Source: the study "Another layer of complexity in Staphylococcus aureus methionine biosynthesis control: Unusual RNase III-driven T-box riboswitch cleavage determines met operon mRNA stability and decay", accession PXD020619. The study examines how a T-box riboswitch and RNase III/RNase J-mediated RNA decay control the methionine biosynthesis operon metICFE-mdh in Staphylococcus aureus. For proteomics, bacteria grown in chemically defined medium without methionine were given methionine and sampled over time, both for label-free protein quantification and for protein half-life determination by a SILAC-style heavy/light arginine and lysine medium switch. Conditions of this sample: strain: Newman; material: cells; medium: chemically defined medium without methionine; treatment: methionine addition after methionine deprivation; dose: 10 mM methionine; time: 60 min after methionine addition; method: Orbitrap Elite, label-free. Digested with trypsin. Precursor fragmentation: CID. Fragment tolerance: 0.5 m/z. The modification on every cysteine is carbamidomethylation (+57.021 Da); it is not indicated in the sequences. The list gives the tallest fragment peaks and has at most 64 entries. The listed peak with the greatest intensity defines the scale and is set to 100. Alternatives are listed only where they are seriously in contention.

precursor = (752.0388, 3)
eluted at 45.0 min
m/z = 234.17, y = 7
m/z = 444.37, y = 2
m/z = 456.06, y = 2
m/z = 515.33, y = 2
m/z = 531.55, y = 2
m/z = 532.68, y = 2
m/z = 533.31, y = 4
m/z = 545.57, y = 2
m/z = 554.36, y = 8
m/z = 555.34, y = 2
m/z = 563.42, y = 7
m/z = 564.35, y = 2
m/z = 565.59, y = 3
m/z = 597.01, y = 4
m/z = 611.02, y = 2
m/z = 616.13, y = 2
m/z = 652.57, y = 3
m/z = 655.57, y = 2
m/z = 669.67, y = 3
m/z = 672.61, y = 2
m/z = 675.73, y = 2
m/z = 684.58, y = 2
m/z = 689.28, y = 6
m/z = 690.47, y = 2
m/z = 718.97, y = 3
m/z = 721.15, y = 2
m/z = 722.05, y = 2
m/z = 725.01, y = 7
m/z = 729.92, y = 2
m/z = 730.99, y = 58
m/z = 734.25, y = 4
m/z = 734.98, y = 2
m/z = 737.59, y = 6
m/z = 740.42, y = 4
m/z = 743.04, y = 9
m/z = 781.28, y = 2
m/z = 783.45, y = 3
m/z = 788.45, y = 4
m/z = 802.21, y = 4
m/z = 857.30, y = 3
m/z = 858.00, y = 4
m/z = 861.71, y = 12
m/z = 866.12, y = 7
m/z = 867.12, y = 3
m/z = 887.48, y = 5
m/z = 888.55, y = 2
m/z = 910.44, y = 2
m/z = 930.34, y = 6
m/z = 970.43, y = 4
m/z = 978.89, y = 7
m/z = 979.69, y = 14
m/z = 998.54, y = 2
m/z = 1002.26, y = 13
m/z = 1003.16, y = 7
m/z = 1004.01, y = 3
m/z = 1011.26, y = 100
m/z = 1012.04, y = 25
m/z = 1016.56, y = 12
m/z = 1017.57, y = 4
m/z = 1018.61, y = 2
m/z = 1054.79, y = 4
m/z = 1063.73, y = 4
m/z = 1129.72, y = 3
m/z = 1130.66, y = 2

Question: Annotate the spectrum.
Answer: y2+ (234.17); y8++ (444.37); y5+ (533.31); b9++ (563.42); y6+ (689.28); y6+ isotope (690.47); y13++ (737.59); b13++ (783.45); y7+ (788.45); b14++ (861.71); y15++ (866.12); y8+ (887.48); y8+ isotope (888.55); b7+ (910.44); y9-H2O+ (998.54); b17-H2O++ (1002.26); b17++ (1011.26); y9+ (1016.56); y9+ isotope (1017.57); y10+ (1129.72); y10+ isotope (1130.66)

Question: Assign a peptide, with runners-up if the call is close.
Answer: M[Oxidation]TFKQEENTIEVVRPSDSK
Probability correct: 0.99

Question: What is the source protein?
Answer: Large ribosomal subunit protein uL6 (rplF, A6QJ77), residues 41 to 59.